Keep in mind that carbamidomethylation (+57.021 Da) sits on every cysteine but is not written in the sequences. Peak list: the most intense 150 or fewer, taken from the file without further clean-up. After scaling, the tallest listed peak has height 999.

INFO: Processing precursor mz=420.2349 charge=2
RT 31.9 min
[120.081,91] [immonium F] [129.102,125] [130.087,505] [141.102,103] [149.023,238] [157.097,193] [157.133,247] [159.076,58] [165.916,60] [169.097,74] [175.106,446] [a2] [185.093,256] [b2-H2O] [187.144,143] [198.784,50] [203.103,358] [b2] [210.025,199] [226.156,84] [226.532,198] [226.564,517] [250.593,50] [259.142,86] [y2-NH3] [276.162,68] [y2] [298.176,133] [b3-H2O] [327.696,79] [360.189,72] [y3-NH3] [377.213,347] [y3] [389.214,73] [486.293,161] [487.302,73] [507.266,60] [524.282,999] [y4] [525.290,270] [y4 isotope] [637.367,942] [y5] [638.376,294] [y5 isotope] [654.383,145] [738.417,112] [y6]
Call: TTIFTTR [confident, 99%]
Calculated monoisotopic mass: 838.4549 Da; Mass error: +0.5 ppm; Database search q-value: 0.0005; From protein: Endoribonuclease L-PSP (SAMN02745226_00525, A0A1M7S5Q4); Protein positions: 74-80; Species: Fervidobacterium gondwanense; Precursor neutral mass: 838.455 Da

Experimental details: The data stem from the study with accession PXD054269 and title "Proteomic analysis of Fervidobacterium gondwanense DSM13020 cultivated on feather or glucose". In terms of species, the sample is from Fervidobacterium gondwanense DSM 13020. Sample details: strain: DSM 13020; genome: CP126501. Proteolysis was carried out with trypsin. Analysis was carried out on Orbitrap Exploris 480.